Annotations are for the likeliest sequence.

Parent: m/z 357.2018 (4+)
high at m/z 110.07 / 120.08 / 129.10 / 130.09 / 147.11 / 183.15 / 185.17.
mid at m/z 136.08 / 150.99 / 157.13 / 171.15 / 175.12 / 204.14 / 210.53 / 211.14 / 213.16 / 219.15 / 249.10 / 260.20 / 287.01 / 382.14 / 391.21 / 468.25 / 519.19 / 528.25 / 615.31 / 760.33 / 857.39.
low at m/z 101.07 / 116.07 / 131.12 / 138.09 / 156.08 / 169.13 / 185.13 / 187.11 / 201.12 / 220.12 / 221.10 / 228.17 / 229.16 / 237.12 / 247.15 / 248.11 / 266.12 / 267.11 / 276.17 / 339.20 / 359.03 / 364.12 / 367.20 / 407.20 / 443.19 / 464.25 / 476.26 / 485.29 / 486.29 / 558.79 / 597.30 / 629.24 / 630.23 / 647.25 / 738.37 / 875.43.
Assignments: 101.07 (imm Q); 110.07 (imm H); 129.10 (y1-H2O+); 130.09 (y1-NH3+); 147.11 (y1+); 185.17 (a2+); 213.16 (b2+); 260.20 (y2+); 339.20 (PIQ internal); 364.12 (HED-H2O internal); 382.14 (HED internal); 476.26 (PIQH internal); 519.19 (HHED internal); 558.79 (y9++); 738.37 (y6+); 875.43 (y7+)
Peptide matches:
- IVPIQHHEDPLK [firm]
Modified residues: none | Formula: C65H104N18O18 | Calculated mass: 1424.7776 Da | Precursor error: +0.3 ppm | Bonds covered: 6 of 11 | Protein match: Mannitol-1-phosphate 5-dehydrogenase (mtlD, P42957) | Position in protein: 159-170 | Taxon: Bacillus subtilis | Order not shown by the fragments: I1-V2, I4-Q5, H7-P10

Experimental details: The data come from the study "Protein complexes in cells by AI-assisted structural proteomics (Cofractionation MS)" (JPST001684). The sample was sourced from Bacillus subtilis subsp. subtilis str. 168. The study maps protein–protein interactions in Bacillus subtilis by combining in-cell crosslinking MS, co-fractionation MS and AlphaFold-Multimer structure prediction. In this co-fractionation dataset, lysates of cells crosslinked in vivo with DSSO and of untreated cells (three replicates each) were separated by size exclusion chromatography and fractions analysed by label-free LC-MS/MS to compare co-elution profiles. The sample: strain: 168. The proteins were cleaved with trypsin. Measured on Q Exactive.